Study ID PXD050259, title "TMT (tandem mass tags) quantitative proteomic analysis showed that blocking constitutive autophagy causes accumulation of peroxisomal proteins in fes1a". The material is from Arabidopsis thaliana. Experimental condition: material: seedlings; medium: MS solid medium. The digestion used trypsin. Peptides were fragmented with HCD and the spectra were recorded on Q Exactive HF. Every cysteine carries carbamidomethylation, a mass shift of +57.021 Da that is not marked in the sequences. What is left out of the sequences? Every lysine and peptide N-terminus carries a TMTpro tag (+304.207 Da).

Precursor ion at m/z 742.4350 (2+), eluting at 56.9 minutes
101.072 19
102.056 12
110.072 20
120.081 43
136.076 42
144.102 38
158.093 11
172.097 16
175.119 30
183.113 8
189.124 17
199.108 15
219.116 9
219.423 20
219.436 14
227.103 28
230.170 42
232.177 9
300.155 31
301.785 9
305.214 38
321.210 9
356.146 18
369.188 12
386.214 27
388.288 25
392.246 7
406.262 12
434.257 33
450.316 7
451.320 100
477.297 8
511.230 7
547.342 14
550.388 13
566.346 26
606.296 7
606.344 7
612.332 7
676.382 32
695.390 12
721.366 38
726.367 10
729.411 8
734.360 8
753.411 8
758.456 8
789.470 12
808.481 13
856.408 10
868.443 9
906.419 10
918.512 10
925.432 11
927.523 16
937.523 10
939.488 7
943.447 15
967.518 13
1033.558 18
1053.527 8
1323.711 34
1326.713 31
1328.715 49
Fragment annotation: 451.320 y1 +K, 566.346 y2 +D, 695.390 y3 +E, 808.481 y4 +L, 937.523 y5 +E, 434.257 b1 +E, 547.342 b2 +L, 676.382 b3 +E, 789.470 b4 +L, 918.512 b5 +E, 406.262 a1, 102.056 Imm-E, 305.214 intact tag
First choice: ELELEDK [less likely, 30%]; ELEIEDK [less likely, 30%]; EIEIEDK [less likely, 30%]
Measured neutral mass: 1482.855 Da